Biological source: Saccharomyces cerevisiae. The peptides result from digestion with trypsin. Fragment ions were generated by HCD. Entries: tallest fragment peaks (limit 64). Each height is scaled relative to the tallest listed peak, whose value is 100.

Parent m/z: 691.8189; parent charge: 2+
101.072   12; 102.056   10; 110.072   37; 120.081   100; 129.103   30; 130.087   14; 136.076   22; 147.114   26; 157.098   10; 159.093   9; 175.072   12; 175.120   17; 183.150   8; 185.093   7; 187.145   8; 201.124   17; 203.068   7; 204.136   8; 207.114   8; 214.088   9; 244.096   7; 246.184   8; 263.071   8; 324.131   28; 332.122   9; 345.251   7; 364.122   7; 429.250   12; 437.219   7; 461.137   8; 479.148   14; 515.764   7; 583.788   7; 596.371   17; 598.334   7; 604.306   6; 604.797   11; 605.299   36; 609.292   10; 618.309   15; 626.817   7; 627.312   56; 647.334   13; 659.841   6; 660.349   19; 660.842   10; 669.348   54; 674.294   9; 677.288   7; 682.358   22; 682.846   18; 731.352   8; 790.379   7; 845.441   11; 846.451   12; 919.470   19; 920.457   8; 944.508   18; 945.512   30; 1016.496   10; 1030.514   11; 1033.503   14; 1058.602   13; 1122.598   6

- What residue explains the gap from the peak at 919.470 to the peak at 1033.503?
  The spacing of 114.033 matches asparagine (N), whose residue mass is 114.043.

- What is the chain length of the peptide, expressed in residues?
  The peptide is 12 residues long.

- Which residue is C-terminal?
  K, lysine.

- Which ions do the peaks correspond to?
  147.114	y(1)
246.184	y(2)
345.251	y(3)
919.470	y(8)
1033.503	y(9)
203.068	b(2)
129.103	y(1)-H2O
130.087	y(1)-NH3
332.122	b(3)-H2O
175.072	a(2)
102.056	imm(E)
120.081	imm(F)
159.093	imm(W)

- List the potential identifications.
  DSFNGSDWEVVK (99%)

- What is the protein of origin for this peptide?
  Small ribosomal subunit protein mS42 (RSM26, P47141), residues 125 to 136.